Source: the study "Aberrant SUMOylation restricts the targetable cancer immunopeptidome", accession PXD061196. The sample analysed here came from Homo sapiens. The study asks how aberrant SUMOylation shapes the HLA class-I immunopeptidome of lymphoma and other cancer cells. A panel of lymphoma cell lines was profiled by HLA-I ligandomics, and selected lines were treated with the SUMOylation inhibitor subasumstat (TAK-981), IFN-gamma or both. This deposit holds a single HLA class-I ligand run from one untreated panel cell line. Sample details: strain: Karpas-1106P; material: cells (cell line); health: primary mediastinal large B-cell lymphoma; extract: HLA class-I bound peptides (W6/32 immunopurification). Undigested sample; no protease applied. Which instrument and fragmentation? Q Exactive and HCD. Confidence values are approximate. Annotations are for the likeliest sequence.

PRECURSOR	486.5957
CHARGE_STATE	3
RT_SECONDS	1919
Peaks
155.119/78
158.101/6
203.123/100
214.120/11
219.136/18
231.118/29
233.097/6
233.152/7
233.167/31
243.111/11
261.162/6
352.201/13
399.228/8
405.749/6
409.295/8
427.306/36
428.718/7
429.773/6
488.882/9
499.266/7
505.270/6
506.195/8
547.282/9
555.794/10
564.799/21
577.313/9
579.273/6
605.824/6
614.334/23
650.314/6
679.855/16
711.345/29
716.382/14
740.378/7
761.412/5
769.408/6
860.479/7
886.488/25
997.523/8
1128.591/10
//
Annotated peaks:
219.136,y(2) +TV
716.382,y(6)
886.488,y(8) +GL
1128.591,y(10) +NQ
564.799,y(10)(2+)
614.334,y(11)(2+) +V
679.855,y(12)(2+) +M
231.118,b(2) +VM
997.523,y(9)-NH3
499.266,y(9)-NH3(2+)
555.794,y(10)-H2O(2+)
605.824,y(11)-NH3(2+)
203.123,a(2)
214.120,internal-VN
233.097,internal-MT
243.111,internal-NQ
Best match: VMVNQGLTKHMTV, 99%
Calculated monoisotopic mass: 1456.7530 Da
Precursor mass error: +8.4 ppm
Explained intensity: 50%
Bond coverage: 6 of 12